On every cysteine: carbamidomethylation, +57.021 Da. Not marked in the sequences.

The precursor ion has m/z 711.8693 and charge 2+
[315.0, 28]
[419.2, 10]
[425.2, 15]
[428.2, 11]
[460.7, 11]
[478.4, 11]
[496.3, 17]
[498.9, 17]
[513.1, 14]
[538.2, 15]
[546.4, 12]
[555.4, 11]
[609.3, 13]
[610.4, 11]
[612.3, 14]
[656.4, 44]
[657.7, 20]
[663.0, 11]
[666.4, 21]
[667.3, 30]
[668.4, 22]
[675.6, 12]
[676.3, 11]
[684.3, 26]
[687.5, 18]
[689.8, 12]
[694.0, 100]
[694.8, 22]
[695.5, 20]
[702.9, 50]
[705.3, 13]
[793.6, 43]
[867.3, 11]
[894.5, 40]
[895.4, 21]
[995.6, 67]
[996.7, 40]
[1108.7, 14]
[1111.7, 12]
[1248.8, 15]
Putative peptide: ATAAITTHCALHR (confidence 0.99)
PTMs: only the fixed ones
Monoisotopic mass: 1421.7198 Da
Bonds covered: 9 of 12
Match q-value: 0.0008
Protein: Dihydropteroate synthase (H641_05205, U1GF95)
Protein positions: 269-281
Protein's organism: Cutibacterium granulosum
Precursor neutral mass: 1421.724 Da
Specificity: one end was not made by the enzyme
Residues the ladder does not order: A1-A4
Annotated peaks:
[315.0, 28] b4
[419.2, 10] n/a
[425.2, 15] y3
[428.2, 11] b5
[460.7, 11] n/a
[478.4, 11] y4-18
[496.3, 17] y4
[498.9, 17] n/a
[513.1, 14] n/a
[538.2, 15] n/a
[546.4, 12] n/a
[555.4, 11] n/a
[609.3, 13] n/a
[610.4, 11] n/a
[612.3, 14] b7-18
[656.4, 44] y5
[657.7, 20] n/a
[663.0, 11] n/a
[666.4, 21] n/a
[667.3, 30] n/a
[668.4, 22] n/a
[675.6, 12] n/a
[676.3, 11] n/a
[684.3, 26] n/a
[687.5, 18] n/a
[689.8, 12] n/a
[694.0, 100] n/a
[694.8, 22] n/a
[695.5, 20] n/a
[702.9, 50] precursor-18^2+
[705.3, 13] n/a
[793.6, 43] y6
[867.3, 11] n/a
[894.5, 40] y7
[895.4, 21] y7 M+1
[995.6, 67] y8
[996.7, 40] y8 M+1
[1108.7, 14] y9
[1111.7, 12] b11
[1248.8, 15] b12

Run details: Source organism: Cutibacterium granulosum DSM 20700. The peptides come from proteins digested with trypsin. Mass spectrometer: Orbitrap Fusion Lumos. Fragmentation method: CID. Low-resolution MS/MS; allow 0.5 m/z on fragment masses.